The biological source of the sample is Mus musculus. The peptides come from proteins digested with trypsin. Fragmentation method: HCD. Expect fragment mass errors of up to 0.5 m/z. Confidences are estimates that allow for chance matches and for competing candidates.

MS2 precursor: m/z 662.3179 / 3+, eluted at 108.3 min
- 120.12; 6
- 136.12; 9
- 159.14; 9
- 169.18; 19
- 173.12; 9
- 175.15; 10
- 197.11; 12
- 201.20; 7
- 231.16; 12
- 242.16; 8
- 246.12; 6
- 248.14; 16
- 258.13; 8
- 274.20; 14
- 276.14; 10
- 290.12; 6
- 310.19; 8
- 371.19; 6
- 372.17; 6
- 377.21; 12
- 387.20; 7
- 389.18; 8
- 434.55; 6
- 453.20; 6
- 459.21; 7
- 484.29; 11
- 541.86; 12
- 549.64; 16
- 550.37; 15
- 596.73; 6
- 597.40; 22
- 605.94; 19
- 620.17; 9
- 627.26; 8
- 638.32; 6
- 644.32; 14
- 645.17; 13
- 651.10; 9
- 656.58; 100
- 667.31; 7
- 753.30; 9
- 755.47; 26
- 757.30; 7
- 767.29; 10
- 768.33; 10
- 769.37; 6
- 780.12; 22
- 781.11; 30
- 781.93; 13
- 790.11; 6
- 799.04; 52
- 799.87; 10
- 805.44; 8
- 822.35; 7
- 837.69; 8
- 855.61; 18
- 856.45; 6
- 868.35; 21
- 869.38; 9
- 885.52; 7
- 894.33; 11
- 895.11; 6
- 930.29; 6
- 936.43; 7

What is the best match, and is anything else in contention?
QFISWLQDVDDK[Carbamidomethyl]YDR (strong)

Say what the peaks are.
[(120.12, "immonium F"), (136.12, "immonium Y"), (159.14, "immonium W"), (175.15, "y1"), (248.14, "a2"), (258.13, "b2-H2O"), (276.14, "b2"), (290.12, "y2"), (371.19, "b3-H2O"), (377.21, "y5^2"), (389.18, "b3"), (453.20, "y3"), (459.21, "b4-NH3"), (484.29, "y7^2"), (541.86, "y8^2"), (550.37, "b9-H2O^2"), (605.94, "y9^2"), (638.32, "y4"), (644.32, "b5-H2O"), (656.58, "precursor-H2O^3"), (753.30, "y5"), (755.47, "y11^2"), (767.29, "b12^2"), (799.04, "y12^2"), (855.61, "y13^2"), (868.35, "y6"), (869.38, "y6 isotope"), (885.52, "b7-H2O")]

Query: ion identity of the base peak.
The ion precursor-H2O^3 accounts for m/z 656.58: the whole peptide after loss of water.

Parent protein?
Ankyrin repeat domain-containing protein 11 (Ankrd11, E9Q4F7), residues 2566 to 2580.

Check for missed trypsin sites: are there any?
None.